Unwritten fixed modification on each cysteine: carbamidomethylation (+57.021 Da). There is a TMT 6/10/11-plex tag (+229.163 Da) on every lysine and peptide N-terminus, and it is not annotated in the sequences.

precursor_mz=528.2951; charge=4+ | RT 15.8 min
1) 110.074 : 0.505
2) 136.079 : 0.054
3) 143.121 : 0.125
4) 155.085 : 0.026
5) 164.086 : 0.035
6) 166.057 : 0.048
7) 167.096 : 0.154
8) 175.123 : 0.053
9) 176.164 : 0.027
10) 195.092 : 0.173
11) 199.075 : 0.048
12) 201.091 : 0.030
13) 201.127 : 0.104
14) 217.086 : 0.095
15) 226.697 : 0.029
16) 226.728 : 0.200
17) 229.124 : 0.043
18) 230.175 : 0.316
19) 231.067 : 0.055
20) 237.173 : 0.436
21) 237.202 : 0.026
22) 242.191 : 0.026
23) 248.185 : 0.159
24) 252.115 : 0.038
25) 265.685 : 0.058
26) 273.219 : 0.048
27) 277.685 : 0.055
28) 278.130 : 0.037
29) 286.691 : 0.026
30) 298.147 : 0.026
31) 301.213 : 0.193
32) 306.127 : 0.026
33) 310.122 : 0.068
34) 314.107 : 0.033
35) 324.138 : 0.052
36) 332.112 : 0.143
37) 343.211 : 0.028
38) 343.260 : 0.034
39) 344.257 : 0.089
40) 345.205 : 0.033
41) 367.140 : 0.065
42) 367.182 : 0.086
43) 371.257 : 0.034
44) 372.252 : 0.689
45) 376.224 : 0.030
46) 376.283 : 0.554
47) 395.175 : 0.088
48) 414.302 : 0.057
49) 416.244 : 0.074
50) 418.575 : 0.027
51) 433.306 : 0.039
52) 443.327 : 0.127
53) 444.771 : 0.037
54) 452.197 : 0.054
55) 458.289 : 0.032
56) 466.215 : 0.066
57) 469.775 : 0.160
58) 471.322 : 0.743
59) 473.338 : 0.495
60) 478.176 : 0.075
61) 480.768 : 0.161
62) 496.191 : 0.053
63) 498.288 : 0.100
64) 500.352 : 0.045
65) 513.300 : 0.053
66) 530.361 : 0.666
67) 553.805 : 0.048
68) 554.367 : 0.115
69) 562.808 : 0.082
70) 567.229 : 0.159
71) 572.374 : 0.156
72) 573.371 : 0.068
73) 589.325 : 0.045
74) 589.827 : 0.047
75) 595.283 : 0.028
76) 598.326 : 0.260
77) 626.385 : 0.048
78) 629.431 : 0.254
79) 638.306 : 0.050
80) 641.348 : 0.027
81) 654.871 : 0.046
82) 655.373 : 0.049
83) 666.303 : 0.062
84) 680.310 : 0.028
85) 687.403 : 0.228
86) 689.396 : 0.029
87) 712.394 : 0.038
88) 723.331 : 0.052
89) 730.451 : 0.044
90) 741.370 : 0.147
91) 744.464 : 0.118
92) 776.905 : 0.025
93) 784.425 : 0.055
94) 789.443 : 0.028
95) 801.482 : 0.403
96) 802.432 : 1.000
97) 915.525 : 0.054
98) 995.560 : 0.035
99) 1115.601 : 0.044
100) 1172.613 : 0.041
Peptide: AAVTDDIAEGHGDVGPK
Match probability: 99%
Modified residues: only the fixed ones
Formula: C85[13C]8H150N22[15N]2O31
Monoisotopic mass: 2109.1108 Da
Intensity explained: 79%
Cleavages seen: 16 of 16
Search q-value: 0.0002
Interpreted peaks: 802.43 b6, 471.32 b3, 372.25 b2, 530.36 y3, 376.28 y1, 110.07 H immonium, 473.34 y2, 237.17 y2^2, 801.48 y6, 230.18 tag ion, 598.33 y10^2, 629.43 y4, 687.40 b5, 301.21 b1, 195.09 internal GH, 469.78 y7^2, 572.37 b4, 167.10 internal GH-CO, 741.37 b13^2, 332.11 internal TDD, 443.33 a3, 744.46 y5, 554.37 b4-H2O, 201.13 internal VT, 498.29 y8^2, 217.09 internal TD, 344.26 a2, 395.18 internal AEGH, 562.81 y9^2, 573.37 b4 M+1, 310.12 internal HGD, 367.14 internal GHGD, 265.69 y3^2, 784.43 b6-H2O, 231.07 internal DD, 915.53 b7, 324.14 internal EGH, 655.37 y11^2 M+1, 199.08 internal TD-H2O, 553.81 y9-H2O^2, 273.22 a1, 589.83 y10-H2O^2 M+1, 654.87 y11^2, 589.33 y10-H2O^2, 1115.60 b9, 229.12 internal DI, 1172.61 b10, 712.39 y12^2, 252.12 internal GHG, 995.56 y8, 314.11 internal TDD-H2O, 201.09 internal AE, 306.13 internal EGH-H2O, 155.09 internal GP

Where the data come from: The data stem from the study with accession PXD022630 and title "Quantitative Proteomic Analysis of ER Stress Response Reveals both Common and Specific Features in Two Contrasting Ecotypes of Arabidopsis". Origin (species): Arabidopsis thaliana. The sample: material: whole seedlings. Protease: trypsin. These are HCD spectra acquired on Q Exactive.